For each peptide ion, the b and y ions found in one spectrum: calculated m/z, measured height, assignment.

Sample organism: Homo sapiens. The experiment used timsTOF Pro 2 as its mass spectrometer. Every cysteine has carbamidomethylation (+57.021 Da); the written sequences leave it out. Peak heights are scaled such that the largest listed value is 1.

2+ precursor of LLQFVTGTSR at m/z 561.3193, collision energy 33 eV
(767.405 1.000) = y7; (895.463 0.820) = y8; (521.268 0.739) = y5; (620.336 0.602) = y6; (420.220 0.329) = y4;
(355.234 0.224) = b3; (502.302 0.139) = b4; (601.371 0.122) = b5; (1008.547 0.122) = y9; (702.419 0.120) = b6

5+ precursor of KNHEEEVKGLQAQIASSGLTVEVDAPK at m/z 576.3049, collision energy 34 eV
(757.409 1.000) = y7; (529.298 0.904) = y5; (682.352 0.836) = b12++; (244.166 0.740) = y2; (866.400 0.695) = b7;
(953.984 0.650) = b18++; (526.262 0.638) = b9++; (658.341 0.638) = y6; (315.203 0.622) = y3; (637.335 0.622) = y13++;
(881.958 0.604) = b16++; (767.332 0.565) = b6; (646.833 0.548) = b11++; (857.455 0.520) = y17++; (746.381 0.469) = b13++;
(509.247 0.458) = b4; (1010.527 0.446) = b19++; (497.751 0.418) = b8++; (858.457 0.373) = y8; (793.425 0.350) = y16++;
(1164.601 0.345) = b10; (380.204 0.339) = b3; (433.704 0.311) = b7++; (1115.594 0.299) = y11; (802.923 0.254) = b14++;
(994.495 0.254) = b8; (1051.517 0.254) = b9; (430.230 0.220) = y4; (971.541 0.203) = y9; (638.289 0.192) = b5;
(838.442 0.113) = b15++

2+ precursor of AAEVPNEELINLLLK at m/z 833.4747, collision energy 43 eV
(272.124 1.000) = b3; (371.193 0.937) = b4; (1295.757 0.625) = y11; (486.365 0.538) = y4; (260.197 0.526) = y2;
(1084.661 0.520) = y9; (826.576 0.486) = y7; (713.492 0.457) = y6; (468.245 0.410) = b5; (600.408 0.393) = y5;
(953.457 0.277) = b9; (955.619 0.208) = y8; (1198.704 0.104) = y10; (840.373 0.052) = b8

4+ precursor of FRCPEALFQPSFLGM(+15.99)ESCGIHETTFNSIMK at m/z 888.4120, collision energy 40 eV
(874.424 1.000) = b7; (979.426 0.922) = y17++; (761.340 0.754) = b6; (877.398 0.746) = y15++; (1109.502 0.735) = y19++;
(1035.968 0.646) = y18++; (575.279 0.642) = b9++; (1201.545 0.597) = y21++; (511.250 0.526) = b8++; (604.292 0.388) = y10++;
(1149.551 0.384) = b9; (381.174 0.377) = b6++; (561.260 0.369) = b4; (690.303 0.347) = b5; (623.805 0.332) = b10++;
(1153.019 0.332) = y20++; (812.877 0.310) = y14++; (950.916 0.306) = y16++; (391.237 0.299) = y3; (592.312 0.291) = y5;
(941.476 0.272) = y8; (1021.492 0.272) = b8; (797.398 0.269) = b13++; (1172.532 0.269) = b20++; (825.909 0.265) = b14++;
(437.716 0.261) = b7++; (1207.578 0.261) = y10; (1537.714 0.261) = y13; (660.834 0.258) = y11++; (667.322 0.254) = b11++;
(1265.574 0.239) = y22++; (304.177 0.235) = b2; (1070.519 0.228) = y9; (689.345 0.224) = y12++; (963.948 0.220) = b16++;
(1320.662 0.220) = y11; (739.381 0.209) = y6; (1333.636 0.209) = b11; (1377.683 0.209) = y12; (740.856 0.198) = b12++;
(464.207 0.168) = b3; (840.428 0.160) = y7; (769.361 0.075) = y13++; (278.153 0.034) = y2

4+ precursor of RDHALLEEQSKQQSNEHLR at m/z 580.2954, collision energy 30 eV
(353.703 1.000) = b6++; (409.194 0.979) = b3; (613.815 0.765) = y10++; (706.399 0.602) = b6; (593.315 0.459) = b5;
(288.203 0.092) = y2

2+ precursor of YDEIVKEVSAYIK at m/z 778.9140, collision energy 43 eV
(408.140 1.000) = b3; (937.535 0.469) = y8; (1036.604 0.292) = y9; (1134.568 0.229) = b10; (494.297 0.223) = y4;
(680.398 0.212) = y6; (877.430 0.200) = b7; (279.098 0.188) = b2; (620.293 0.165) = b5; (521.224 0.161) = b4;
(260.197 0.156) = y2; (581.329 0.154) = y5; (1297.631 0.142) = b11; (809.440 0.137) = y7; (1149.688 0.121) = y10;
(1063.531 0.117) = b9; (1410.715 0.094) = b12; (423.260 0.088) = y3; (748.388 0.075) = b6; (1278.730 0.065) = y11;
(976.499 0.044) = b8

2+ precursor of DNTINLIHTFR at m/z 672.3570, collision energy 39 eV
(900.505 1.000) = y7; (673.378 0.472) = y5; (560.294 0.334) = y4; (423.235 0.226) = y3; (331.125 0.203) = b3;
(671.336 0.179) = b6; (1013.589 0.160) = y8; (786.462 0.155) = y6; (558.252 0.134) = b5; (444.209 0.127) = b4;
(784.420 0.108) = b7; (230.077 0.106) = b2; (921.479 0.086) = b8; (1114.637 0.082) = y9; (322.187 0.068) = y2